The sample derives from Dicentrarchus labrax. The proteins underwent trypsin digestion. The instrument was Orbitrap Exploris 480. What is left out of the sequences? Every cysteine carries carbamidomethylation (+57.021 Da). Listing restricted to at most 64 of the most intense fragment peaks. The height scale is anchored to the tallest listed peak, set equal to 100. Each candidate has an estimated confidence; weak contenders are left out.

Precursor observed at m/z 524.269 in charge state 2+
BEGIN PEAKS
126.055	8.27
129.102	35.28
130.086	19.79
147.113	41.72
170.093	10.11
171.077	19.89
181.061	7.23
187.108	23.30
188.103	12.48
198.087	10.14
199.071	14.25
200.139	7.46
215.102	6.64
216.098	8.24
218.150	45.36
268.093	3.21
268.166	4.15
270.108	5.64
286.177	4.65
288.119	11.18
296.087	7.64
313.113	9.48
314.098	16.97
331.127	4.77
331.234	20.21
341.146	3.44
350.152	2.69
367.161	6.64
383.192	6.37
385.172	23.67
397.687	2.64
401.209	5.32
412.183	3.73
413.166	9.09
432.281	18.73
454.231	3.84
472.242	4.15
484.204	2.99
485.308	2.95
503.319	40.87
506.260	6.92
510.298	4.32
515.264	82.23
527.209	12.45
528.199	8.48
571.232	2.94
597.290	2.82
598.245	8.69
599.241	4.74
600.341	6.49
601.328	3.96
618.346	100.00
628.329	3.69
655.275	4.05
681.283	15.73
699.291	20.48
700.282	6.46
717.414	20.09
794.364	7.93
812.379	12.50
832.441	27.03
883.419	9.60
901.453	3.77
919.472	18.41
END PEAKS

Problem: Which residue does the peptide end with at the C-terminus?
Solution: K (lysine).

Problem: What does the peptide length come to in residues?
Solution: 10 residues in total.

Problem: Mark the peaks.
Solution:
147.113 y1
218.150 y2
331.234 y3
432.281 y4
503.319 y5
618.346 y6
717.414 y7
832.441 y8
919.472 y9
216.098 b2
331.127 b3
129.102 y1-H2O
130.086 y1-NH3
200.139 y2-H2O
485.308 y5-H2O
600.341 y6-H2O
198.087 b2-H2O
199.071 b2-NH3
313.113 b3-H2O
314.098 b3-NH3
412.183 b4-H2O
413.166 b4-NH3
527.209 b5-H2O
528.199 b5-NH3
598.245 b6-H2O
699.291 b7-H2O
700.282 b7-NH3
812.379 b8-H2O
883.419 b9-H2O
188.103 a2
515.264 prec-H2O 2+
187.108 internal DV-CO
215.102 internal DV
268.166 internal ATL-H2O
270.108 internal DAT-H2O
286.177 internal ATL
288.119 internal DAT

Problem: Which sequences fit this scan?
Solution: QSDVDATLAK - very high, 99%